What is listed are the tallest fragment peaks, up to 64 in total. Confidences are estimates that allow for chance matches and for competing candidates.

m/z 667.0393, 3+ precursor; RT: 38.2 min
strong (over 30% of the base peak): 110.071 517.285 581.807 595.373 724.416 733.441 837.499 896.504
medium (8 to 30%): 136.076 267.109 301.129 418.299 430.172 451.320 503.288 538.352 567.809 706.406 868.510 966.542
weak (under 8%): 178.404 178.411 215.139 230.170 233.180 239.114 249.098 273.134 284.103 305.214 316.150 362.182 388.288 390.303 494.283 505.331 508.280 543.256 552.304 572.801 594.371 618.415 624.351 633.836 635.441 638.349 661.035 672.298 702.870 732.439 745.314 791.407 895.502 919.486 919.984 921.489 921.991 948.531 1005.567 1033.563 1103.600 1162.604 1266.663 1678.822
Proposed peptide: (+304.21)-ISLDYHEIEGSK(+304.21) (confidence 0.99)
Explained intensity: 87%; Cleavages seen: 11 of 11; Source protein: Intermembrane lipid transfer protein VPS13C (VPS13C, Q709C8); Residues: 962-973; Protein's organism: Homo sapiens; Stretches of unproven order: none
Peak labels:
| m/z | ion |
|---|---|
| 110.071 | imm. H |
| 136.076 | imm. Y |
| 239.114 | internal HE-CO |
| 249.098 | internal HE-H2O |
| 267.109 | internal HE |
| 273.134 | internal YH-CO |
| 301.129 | internal YH |
| 305.214 | intact tag |
| 316.150 | internal SLD |
| 390.303 | a1 |
| 418.299 | b1 |
| 430.172 | internal YHE |
| 451.320 | y1 |
| 505.331 | b2 |
| 508.280 | b6-H2O 2+ |
| 517.285 | b6 2+ |
| 538.352 | y2 |
| 543.256 | internal YHEI |
| 552.304 | y7 2+ |
| 572.801 | b7-H2O 2+ |
| 581.807 | b7 2+ |
| 595.373 | y3 |
| 618.415 | b3 |
| 633.836 | y8 2+ |
| 638.349 | b8 2+ |
| 661.035 | precursor-H2O 3+ |
| 702.870 | b9 2+ |
| 706.406 | y4-H2O |
| 724.416 | y4 |
| 733.441 | b4 |
| 791.407 | y11 2+ |
| 837.499 | y5 |
| 868.510 | a5 |
| 896.504 | b5 |
| 948.531 | y6-H2O |
| 966.542 | y6 |
| 1005.567 | a6 |
| 1033.563 | b6 |
| 1103.600 | y7 |
| 1162.604 | b7 |
| 1266.663 | y8 |

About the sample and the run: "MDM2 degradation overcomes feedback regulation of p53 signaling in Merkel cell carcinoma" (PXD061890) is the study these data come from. Sample from Homo sapiens. Cells lysed in 8 M urea/EPPS, reduced (TCEP), alkylated (iodoacetamide), methanol-chloroform precipitated, trypsin digested, TMT labelled and fractionated; analysed on Orbitrap Fusion Lumos. Protease used: trypsin. Acquired on Orbitrap Fusion Lumos with HCD.